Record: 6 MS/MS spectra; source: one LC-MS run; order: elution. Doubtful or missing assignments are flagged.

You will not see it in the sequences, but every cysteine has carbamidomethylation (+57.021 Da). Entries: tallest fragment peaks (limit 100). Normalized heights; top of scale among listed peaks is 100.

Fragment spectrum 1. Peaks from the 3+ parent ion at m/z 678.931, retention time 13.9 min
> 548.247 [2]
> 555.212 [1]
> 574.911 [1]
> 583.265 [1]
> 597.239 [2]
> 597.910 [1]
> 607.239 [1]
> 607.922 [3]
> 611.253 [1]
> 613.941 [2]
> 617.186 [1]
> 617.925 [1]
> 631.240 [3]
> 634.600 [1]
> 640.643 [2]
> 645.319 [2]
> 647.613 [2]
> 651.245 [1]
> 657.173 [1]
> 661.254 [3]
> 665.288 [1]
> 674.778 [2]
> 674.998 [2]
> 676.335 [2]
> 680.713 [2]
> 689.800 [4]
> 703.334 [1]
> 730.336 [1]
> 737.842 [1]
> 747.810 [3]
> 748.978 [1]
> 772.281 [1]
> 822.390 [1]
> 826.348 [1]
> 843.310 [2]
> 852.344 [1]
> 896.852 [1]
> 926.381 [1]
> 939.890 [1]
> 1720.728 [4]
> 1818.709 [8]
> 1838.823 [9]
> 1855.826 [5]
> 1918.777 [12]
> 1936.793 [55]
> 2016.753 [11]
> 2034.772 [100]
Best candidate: S[Phospho]ESGTDLREHS[Phospho]PSESEK - 50% or SES[Phospho]GTDLREHS[Phospho]PSESEK - 35%
The doubt is over which residue is modified.
Matched peaks for the first candidate:
y7: 843.31
y9 2+: 555.21
y11 2+: 689.80
y14 2+: 826.35
b6: 657.17
b11-H3PO4 2+: 631.24
parent: 2034.77

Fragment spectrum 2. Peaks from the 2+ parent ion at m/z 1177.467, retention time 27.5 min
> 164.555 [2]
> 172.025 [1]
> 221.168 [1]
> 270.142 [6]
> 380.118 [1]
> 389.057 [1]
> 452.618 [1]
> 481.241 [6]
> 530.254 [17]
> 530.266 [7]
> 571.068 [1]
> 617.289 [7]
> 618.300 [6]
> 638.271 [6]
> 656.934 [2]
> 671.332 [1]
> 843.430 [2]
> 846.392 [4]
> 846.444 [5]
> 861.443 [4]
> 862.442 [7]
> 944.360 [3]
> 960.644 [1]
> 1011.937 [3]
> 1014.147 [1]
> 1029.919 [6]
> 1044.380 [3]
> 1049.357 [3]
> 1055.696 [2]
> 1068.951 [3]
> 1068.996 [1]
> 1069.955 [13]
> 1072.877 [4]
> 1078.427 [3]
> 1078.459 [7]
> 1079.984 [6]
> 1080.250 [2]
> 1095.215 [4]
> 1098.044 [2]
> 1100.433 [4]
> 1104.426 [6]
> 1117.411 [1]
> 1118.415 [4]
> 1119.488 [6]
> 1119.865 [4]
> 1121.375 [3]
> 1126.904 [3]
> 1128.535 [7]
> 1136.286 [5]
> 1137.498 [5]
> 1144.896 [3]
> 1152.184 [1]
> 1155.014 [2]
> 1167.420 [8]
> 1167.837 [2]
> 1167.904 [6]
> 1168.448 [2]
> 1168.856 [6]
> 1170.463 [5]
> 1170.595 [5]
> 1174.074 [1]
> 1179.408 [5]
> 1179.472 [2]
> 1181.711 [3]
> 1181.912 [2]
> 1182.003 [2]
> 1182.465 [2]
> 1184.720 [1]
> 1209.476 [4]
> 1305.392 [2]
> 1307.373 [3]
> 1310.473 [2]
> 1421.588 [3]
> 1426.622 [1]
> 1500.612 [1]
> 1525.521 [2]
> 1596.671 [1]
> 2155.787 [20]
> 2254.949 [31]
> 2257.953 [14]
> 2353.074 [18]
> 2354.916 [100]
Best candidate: VVPGQFDDADS[Phospho]S[Phospho]DSENRDLK - 40% or VVPGQFDDADS[Phospho]SDS[Phospho]ENRDLK - 10% or VVPGQFDDADSS[Phospho]DS[Phospho]ENRDLK - 5%
The doubt is over which residue is modified.
Matched peaks for the first candidate:
y7: 861.44
y10: 1310.47
y18: 2155.79
b19 2+: 1104.43
y7-H2O: 843.43
parent-H2O 2+: 1168.45

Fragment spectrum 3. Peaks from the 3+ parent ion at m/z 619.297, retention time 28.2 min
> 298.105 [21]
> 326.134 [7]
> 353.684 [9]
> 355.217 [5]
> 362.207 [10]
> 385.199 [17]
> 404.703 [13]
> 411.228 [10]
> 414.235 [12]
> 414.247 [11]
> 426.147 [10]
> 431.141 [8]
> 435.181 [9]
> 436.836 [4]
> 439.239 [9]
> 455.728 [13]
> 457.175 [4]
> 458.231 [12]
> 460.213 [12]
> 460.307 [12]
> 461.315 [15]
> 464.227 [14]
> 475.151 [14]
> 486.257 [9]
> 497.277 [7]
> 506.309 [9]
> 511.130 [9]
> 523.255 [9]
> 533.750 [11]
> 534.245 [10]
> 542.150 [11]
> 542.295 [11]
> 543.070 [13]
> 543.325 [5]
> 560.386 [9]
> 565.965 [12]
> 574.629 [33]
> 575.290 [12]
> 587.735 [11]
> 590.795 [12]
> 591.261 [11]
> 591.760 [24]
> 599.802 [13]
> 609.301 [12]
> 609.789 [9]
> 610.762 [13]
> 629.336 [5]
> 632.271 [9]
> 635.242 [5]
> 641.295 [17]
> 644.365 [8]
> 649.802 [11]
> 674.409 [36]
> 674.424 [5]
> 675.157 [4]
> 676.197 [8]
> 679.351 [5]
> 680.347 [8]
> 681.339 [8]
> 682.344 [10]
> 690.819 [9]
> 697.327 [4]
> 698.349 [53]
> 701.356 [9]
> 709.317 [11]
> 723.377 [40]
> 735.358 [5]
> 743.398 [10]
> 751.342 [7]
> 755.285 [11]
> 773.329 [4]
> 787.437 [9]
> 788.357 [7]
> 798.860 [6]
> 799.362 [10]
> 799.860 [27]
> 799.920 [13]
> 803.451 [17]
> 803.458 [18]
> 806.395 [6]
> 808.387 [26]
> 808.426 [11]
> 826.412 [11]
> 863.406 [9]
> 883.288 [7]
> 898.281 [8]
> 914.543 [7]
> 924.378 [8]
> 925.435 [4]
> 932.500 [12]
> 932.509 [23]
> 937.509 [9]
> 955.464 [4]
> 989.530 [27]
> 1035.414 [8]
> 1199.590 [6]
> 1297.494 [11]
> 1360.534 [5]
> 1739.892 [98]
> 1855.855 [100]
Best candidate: KVDAQSS[Phospho]AGEEDVLLSK - 80% or KVDAQS[Phospho]SAGEEDVLLSK - 20%
The doubt is over which residue is modified.
Matched peaks for the first candidate:
y4: 460.31
y6: 674.41
y7: 803.45
y8: 932.50
y9: 989.53
b4: 414.24
b5: 542.30
b6: 629.34
b9: 924.38
b12: 1297.49
y8-NH3 2+: 458.23
y9-H2O 2+: 486.26
b7-H3PO4: 698.35
b8-H3PO4 2+: 385.20
b9-H3PO4: 826.41
b10-H3PO4: 955.46
b10-H2O: 1035.41
b13-H3PO4 2+: 649.80
b16-H3PO4 2+: 806.40
internal-GEED: 431.14

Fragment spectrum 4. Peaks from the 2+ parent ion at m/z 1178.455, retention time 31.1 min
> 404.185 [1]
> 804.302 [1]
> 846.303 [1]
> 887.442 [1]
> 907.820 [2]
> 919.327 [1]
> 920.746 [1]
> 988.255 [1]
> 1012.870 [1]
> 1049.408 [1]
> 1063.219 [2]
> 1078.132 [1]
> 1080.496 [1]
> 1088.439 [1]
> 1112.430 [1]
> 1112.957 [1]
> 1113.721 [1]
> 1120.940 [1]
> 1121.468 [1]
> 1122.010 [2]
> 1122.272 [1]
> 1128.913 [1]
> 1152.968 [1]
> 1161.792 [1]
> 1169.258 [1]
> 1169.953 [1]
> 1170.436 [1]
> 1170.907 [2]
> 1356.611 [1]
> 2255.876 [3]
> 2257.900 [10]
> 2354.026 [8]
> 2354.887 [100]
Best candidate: DS[Phospho]GNWDTSGSELS[Phospho]EGELEKR - 25% or DS[Phospho]GNWDTSGS[Phospho]ELSEGELEKR - 10% or DSGNWDTS[Phospho]GSELS[Phospho]EGELEKR - 10% or DSGNWDT[Phospho]SGSELS[Phospho]EGELEKR - 5%
The doubt is over which residue is modified.
Matched peaks for the first candidate:
y11: 1356.61
y19 2+: 1120.94
y19-NH3 2+: 1112.43
parent-NH3 2+: 1169.95

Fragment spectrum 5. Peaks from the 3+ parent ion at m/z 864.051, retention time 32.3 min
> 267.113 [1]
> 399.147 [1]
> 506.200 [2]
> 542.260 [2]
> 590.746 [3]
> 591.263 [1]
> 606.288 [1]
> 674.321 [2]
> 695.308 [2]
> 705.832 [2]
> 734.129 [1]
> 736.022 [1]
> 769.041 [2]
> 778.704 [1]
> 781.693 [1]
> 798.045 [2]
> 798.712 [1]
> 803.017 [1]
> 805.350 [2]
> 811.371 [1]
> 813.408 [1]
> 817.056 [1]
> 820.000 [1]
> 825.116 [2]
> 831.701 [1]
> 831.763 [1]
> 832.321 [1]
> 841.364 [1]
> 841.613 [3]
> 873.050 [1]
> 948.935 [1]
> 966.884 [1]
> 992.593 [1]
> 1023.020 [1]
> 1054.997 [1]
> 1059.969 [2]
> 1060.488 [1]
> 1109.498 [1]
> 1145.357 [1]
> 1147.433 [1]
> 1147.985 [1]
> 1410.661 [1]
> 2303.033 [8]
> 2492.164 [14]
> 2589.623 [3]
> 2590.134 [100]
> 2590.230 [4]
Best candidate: TGEPSPPHDILHEPPDVVS[Phospho]DDEK - 60%
Matched peaks:
y4: 506.20
y10 2+: 590.75
y18 2+: 1059.97
y20: 2303.03
b13: 1410.66
b13 2+: 705.83
parent: 2590.13

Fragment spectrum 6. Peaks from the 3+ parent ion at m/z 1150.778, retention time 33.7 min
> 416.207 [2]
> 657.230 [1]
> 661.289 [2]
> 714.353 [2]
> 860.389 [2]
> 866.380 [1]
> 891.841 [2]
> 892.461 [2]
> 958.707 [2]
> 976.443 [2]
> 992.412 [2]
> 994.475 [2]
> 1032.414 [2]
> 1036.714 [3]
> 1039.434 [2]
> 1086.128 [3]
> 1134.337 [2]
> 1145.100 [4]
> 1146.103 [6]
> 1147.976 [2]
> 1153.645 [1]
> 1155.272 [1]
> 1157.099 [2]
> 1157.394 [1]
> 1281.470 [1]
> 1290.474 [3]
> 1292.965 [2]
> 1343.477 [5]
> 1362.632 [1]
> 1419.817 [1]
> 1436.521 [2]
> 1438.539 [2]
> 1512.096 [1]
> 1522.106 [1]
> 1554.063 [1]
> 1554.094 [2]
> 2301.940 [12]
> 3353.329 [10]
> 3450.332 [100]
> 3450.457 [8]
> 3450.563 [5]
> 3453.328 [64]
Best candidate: STGVSFWTQDSDENEQEQQS[Phospho]DTEEGS[Phospho]NKK - 15% or STGVSFWTQDS[Phospho]DENEQEQQSDTEEGS[Phospho]NKK - 15% or STGVSFWTQDS[Phospho]DENEQEQQS[Phospho]DTEEGSNKK - 10% or STGVSFWTQDSDENEQEQQS[Phospho]DT[Phospho]EEGSNKK - 5%
The doubt is over which residue is modified.
Matched peaks for the first candidate:
y21 2+: 1292.97
y22 2+: 1343.48
y23 2+: 1436.52
b9: 994.48
y26-H3PO4 2+: 1554.09
b9-H2O: 976.44
parent-NH3 3+: 1145.10
parent: 3450.33

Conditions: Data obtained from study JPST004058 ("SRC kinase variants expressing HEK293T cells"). The sample material stems from Homo sapiens. The sample: strain: HEK293T; material: cell lysate; extract: TiO2 phosphopeptide enrichment; genotype: GFP only (control). The peptides result from digestion with trypsin.